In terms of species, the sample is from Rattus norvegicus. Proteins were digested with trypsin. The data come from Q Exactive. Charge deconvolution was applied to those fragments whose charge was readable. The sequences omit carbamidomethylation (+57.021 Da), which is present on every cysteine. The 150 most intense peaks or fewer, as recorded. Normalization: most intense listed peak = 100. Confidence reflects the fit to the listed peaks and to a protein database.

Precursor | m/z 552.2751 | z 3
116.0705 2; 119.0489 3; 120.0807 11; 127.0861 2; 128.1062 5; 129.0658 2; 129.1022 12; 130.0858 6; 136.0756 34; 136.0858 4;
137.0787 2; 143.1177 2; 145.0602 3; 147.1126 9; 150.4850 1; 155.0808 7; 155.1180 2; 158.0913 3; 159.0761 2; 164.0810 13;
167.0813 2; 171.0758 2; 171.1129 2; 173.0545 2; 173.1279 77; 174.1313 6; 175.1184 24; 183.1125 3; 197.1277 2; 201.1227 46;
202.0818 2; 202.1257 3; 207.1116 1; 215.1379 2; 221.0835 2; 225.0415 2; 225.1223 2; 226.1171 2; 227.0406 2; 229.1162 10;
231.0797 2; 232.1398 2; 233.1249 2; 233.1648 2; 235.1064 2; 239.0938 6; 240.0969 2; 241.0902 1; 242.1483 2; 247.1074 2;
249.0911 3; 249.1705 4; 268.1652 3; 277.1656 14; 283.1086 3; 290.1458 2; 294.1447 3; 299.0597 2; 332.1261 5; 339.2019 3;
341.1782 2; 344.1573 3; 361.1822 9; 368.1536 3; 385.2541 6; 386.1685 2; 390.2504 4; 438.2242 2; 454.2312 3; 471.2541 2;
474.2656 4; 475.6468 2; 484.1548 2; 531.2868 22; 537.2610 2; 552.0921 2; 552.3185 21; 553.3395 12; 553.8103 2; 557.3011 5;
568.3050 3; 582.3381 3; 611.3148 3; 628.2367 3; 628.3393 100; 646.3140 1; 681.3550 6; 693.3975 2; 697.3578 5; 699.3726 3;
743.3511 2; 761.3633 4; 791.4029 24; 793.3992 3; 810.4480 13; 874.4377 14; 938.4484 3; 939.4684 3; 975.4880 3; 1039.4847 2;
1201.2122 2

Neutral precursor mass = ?
From (m/z − 1.00728) × 3 we get 1653.803 Da.

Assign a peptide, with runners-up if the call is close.
#1 TVLSGGTTM(ox)YPGIADR, very high, 99%

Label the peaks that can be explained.
y1 at 175.12 | y2 at 290.15 | y3 at 361.18 | y4 at 474.27 | y5 at 531.29 | y6 at 628.34 | y7 at 791.40 | y9 at 1039.48 | b2 at 201.12 | y1-NH3 at 158.09 | y3-NH3 at 344.16 | y6-NH3 at 611.31 | y8-CH4SO at 874.44 | y9-CH4SO at 975.49 | b2-H2O at 183.11 | a2 at 173.13 | internal-PG-CO at 127.09 | internal-GI-CO at 143.12 | internal-SG at 145.06 | internal-PG at 155.08 | internal-GT at 159.08 | internal-GI at 171.11 | internal-SGG at 202.08 | internal-TM(ox)-H2O at 231.08 | internal-GIA at 242.15 | internal-TM(ox) at 249.09 | internal-PGI at 268.17 | internal-PGIA at 339.20 | internal-PGIAD at 454.23 | immonium Y at 136.08 | immonium Y iso1 at 137.08 | a2 iso1 at 174.13 | b2 iso1 at 202.13

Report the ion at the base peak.
m/z 628.3393 represents y6, namely the last 6 residues (PGIADR), charge 1+.